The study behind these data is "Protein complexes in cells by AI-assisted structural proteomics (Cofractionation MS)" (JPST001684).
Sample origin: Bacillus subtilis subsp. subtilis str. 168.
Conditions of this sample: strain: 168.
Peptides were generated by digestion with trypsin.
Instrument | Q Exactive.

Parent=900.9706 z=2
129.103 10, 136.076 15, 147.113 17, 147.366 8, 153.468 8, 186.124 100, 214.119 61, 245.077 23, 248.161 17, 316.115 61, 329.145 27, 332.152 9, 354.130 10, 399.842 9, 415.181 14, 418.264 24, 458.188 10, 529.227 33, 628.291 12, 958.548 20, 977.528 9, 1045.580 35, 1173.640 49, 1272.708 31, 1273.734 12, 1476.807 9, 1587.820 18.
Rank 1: NVDEAVQSGLQELGLTK, confident, 99%
Mods: none
Formula: C76H129N21O29
Theoretical neutral mass: 1799.9265 Da
Error: +0.1 ppm
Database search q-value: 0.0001
Observed mass: 1799.927 Da
Stretches of unproven order: N1-V2, G9-L13, G14-L15
Annotation:
147.113  y1
248.161  y2
418.264  y4
958.548  y9
1045.580  y10
1173.640  y11
1272.708  y12
1587.820  y15
214.119  b2
329.145  b3
458.188  b4
529.227  b5
628.291  b6
129.103  y1-H2O
186.124  a2
245.077  internal DE
316.115  internal DEA
415.181  internal VDEA